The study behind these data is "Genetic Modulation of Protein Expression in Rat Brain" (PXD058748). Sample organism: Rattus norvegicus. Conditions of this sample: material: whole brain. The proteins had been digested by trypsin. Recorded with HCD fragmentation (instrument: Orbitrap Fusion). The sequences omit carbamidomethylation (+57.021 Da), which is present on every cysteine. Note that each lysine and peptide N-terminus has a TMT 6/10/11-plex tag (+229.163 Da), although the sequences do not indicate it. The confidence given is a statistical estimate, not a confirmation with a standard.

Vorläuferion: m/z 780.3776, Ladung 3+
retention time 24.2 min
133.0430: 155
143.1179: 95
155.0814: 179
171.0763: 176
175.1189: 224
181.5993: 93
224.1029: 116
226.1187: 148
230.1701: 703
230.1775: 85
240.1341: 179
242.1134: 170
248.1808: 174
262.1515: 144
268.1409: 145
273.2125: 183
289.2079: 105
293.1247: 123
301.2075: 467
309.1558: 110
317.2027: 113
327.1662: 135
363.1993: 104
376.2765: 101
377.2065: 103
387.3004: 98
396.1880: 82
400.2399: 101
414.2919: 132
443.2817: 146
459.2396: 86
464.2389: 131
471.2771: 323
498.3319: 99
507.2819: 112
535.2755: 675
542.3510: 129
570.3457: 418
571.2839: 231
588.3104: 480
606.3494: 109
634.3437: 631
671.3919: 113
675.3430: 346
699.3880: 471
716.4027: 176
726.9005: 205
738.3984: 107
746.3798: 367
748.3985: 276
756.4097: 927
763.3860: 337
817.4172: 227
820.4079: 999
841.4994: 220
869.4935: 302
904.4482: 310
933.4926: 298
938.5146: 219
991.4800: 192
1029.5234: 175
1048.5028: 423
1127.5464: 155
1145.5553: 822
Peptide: M[+15.9949]SAVEGICTPGSSAASPQTSR
Match confidence: high
Modifications: oxidation on M1 | Molecular formula: C91[13C]4H160N27[15N]O36S2 | Precursor error: +0.6 ppm | Share of listed intensity explained: 74% | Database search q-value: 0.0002 | Order not shown by the fragments: C8-T9, P17-Q18
Fragment ions:
133.0430: 155 <imm. C(cam)>
143.1179: 95 <unassigned>
155.0814: 179 <internal-PG>
171.0763: 176 <unassigned>
175.1189: 224 <y1>
181.5993: 93 <unassigned>
224.1029: 116 <internal-PGS-H2O>
226.1187: 148 <internal-PQ>
230.1701: 703 <intact tag>
230.1775: 85 <unassigned>
240.1341: 179 <unassigned>
242.1134: 170 <internal-PGS>
248.1808: 174 <unassigned>
262.1515: 144 <y2>
268.1409: 145 <unassigned>
273.2125: 183 <unassigned>
289.2079: 105 <unassigned>
293.1247: 123 <unassigned>
301.2075: 467 <unassigned>
309.1558: 110 <internal-PQT-H2O>
317.2027: 113 <unassigned>
327.1662: 135 <internal-PQT>
363.1993: 104 <y3>
376.2765: 101 <unassigned>
377.2065: 103 <b1>
387.3004: 98 <unassigned>
396.1880: 82 <unassigned>
400.2399: 101 <b2-CH4SO>
414.2919: 132 <unassigned>
443.2817: 146 <unassigned>
459.2396: 86 <unassigned>
464.2389: 131 <b2>
471.2771: 323 <b3-CH4SO>
498.3319: 99 <unassigned>
507.2819: 112 <a3>
535.2755: 675 <b3>
542.3510: 129 <unassigned>
570.3457: 418 <b4-CH4SO>
571.2839: 231 <y5-NH3>
588.3104: 480 <y5>
606.3494: 109 <a4>
634.3437: 631 <b4>
671.3919: 113 <unassigned>
675.3430: 346 <y6>
699.3880: 471 <b5-CH4SO>
716.4027: 176 <unassigned>
726.9005: 205 <unassigned>
738.3984: 107 <unassigned>
746.3798: 367 <y7>
748.3985: 276 <unassigned>
756.4097: 927 <b6-CH4SO>
763.3860: 337 <b5>
817.4172: 227 <y8>
820.4079: 999 <b6>
841.4994: 220 <unassigned>
869.4935: 302 <b7-CH4SO>
904.4482: 310 <y9>
933.4926: 298 <b7>
938.5146: 219 <unassigned>
991.4800: 192 <y10>
1029.5234: 175 <b8-CH4SO>
1048.5028: 423 <y11>
1127.5464: 155 <y12-H2O>
1145.5553: 822 <y12>